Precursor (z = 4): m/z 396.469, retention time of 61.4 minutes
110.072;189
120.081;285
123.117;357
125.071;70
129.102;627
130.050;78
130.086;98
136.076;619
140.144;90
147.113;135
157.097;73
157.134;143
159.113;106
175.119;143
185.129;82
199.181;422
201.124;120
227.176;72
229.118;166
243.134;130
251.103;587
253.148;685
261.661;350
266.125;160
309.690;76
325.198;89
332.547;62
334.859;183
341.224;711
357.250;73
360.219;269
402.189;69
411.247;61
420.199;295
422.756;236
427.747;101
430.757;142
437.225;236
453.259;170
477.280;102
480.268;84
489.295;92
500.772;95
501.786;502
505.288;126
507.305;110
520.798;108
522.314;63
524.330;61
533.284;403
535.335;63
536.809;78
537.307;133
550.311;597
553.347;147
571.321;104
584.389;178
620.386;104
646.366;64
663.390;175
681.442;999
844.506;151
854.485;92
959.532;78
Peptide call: GVEGVTSVSDKLHVR
Assignment confidence: 98%
Mods: none
Formula: C67H115N21O23
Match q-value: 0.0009
Precursor neutral mass: 1581.847 Da
Order taken from the database: G1-V2, E3-V5, S9-K11
Fragment assignments:
110.072: H immonium
129.102: a2+
157.097: b2+
175.119: y1+
411.247: y3+
427.747: y7++
437.225: b13+++
477.280: y8++
507.305: y4-NH3+
520.798: y9++
524.330: y4+
571.321: y10++
854.485: y7+

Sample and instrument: Peptides were generated by digestion with trypsin. Run on Q Exactive HF, fragmented with HCD.